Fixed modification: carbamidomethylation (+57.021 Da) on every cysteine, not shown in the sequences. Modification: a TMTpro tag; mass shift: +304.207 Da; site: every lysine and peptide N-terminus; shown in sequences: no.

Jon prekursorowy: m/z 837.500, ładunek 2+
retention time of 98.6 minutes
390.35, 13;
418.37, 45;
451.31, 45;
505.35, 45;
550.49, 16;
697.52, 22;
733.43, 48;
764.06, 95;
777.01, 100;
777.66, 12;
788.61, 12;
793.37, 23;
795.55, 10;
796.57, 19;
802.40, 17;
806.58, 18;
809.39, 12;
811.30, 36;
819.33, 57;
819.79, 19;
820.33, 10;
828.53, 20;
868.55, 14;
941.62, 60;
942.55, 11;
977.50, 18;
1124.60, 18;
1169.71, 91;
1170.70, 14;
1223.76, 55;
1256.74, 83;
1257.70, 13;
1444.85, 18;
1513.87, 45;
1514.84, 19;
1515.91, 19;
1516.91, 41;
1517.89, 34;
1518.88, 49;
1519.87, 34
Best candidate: LSPMPFFVK (0.99)
PTMs: only the fixed ones | Elemental formula: C69[13C]14H130N12[15N]4O17S | Intensity explained: 46%
Peak annotations: 1169.71 y7 | 1256.74 y8 | 941.62 y5 | 1223.76 b8 | 733.43 b4 | 451.31 y1 | 418.37 b1 | 505.35 b2 | 697.52 y3 | 828.53 p-H2O^2+ | 1124.60 b7 | 977.50 b6 | 550.49 y2 | 1170.70 y7 isotope | 1257.70 y8 isotope | 390.35 a1 | 942.55 y5 isotope

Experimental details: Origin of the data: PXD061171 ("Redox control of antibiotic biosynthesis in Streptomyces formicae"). The sample comes from Streptomyces formicae. The sample: material: whole-cell biomass; medium: SFM agar; time: 5 days growth. The enzyme used for digestion was trypsin. The mass spectrometer used was Orbitrap Eclipse, with CID as the fragmentation method. Fragment m/z values are accurate only to about 0.5.